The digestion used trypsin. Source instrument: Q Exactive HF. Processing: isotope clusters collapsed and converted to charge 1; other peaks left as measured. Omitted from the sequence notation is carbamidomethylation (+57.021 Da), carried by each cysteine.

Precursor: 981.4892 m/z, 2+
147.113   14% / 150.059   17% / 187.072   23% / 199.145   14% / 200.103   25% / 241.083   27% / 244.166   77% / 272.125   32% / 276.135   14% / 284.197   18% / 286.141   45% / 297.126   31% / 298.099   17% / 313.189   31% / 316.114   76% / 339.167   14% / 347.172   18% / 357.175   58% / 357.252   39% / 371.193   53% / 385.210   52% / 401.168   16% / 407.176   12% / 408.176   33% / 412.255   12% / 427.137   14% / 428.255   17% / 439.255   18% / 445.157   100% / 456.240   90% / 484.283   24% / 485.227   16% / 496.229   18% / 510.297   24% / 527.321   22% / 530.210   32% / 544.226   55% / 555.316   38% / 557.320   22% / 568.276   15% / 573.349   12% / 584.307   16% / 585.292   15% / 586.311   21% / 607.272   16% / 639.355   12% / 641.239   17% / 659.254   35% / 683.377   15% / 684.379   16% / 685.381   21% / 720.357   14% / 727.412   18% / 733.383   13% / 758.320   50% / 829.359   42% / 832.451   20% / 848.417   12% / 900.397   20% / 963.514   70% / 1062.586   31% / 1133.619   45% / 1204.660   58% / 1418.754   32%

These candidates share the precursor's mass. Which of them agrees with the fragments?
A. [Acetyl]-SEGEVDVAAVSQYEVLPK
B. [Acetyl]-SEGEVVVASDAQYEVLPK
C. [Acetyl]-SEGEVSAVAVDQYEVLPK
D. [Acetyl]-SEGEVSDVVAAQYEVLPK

A

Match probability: 0.99
Peaks accounted for: y_1 147.113; internal-EG 187.072; b_2-H2O 241.083; y_2 244.166; internal-GEV 286.141; b_3 316.114; internal-DVAA 357.175; y_3 357.252; internal-VDVA 385.210; internal-GEVD 401.168; internal-EVLP 439.255; b_4 445.157; b_5 544.226; b_6-H2O 641.239; b_6 659.254; b_7 758.320; b_8 829.359; b_9 900.397; y_8 963.514; y_9 1062.586; y_10 1133.619; y_11 1204.660; y_13 1418.754